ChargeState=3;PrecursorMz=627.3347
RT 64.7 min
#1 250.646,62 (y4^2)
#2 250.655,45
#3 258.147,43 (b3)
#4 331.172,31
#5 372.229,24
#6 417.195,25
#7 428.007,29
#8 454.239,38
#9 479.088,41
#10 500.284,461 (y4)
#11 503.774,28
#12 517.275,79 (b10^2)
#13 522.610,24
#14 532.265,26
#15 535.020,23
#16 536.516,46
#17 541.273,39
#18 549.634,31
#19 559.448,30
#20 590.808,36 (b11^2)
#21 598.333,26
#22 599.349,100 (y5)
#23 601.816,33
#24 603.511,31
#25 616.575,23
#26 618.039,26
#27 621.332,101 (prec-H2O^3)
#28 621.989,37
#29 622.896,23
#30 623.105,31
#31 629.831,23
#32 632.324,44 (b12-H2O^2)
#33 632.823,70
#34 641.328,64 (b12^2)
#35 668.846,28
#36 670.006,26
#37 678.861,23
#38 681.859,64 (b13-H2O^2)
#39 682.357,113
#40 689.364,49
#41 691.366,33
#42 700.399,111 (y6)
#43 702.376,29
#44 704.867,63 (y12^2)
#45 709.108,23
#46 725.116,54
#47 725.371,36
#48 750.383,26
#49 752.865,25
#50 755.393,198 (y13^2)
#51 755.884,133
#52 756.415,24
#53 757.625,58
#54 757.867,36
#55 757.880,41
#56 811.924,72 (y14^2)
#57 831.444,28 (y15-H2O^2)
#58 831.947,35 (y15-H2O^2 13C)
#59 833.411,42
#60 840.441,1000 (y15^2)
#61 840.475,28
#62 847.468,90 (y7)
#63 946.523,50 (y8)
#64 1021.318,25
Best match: SLGLTD[Dehydrated]DHIVFTVPIDR - low; SLGLTDD[Dehydrated]HIVFTVPIDR - low
These differ only in where the modification sits.
Taxon: Bos taurus

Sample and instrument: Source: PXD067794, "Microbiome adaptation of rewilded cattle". The sample under study is from Bos taurus. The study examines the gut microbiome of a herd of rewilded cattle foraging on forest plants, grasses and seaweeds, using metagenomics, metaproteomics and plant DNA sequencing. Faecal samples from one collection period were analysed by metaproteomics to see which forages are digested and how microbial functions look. Conditions of this sample: material: feces; setting: rewilded free-ranging herd, forest and coastal foraging; extract: microbial cell protein, in-gel tryptic digest. Digestion of the proteins employed trypsin. The instrument used was timsTOF Pro.